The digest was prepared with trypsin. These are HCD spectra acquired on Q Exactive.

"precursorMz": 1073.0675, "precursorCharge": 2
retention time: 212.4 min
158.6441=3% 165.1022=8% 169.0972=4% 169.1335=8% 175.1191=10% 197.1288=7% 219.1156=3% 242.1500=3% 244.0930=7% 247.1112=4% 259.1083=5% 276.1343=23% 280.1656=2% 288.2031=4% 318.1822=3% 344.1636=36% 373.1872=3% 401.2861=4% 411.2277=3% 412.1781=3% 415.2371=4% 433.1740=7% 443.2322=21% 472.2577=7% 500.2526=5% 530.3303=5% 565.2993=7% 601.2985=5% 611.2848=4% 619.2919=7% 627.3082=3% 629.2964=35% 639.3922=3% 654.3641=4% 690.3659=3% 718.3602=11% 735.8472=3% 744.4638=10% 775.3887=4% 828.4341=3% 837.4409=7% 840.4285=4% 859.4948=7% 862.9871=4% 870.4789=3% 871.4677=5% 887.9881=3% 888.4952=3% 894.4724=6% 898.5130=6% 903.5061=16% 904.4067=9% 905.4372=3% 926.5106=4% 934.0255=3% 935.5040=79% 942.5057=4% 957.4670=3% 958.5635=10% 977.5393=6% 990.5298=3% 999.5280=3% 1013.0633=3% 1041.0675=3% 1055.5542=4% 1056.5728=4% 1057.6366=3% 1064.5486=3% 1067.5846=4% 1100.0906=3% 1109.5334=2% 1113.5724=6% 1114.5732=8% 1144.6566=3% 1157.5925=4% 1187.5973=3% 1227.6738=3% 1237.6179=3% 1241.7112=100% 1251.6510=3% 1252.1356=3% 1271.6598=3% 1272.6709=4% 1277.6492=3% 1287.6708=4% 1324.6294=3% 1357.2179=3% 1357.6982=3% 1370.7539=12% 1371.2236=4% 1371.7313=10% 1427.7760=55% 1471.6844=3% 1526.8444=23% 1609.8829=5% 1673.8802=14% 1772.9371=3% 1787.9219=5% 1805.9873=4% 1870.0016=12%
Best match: no reliable match
Neutral mass: 2144.120 Da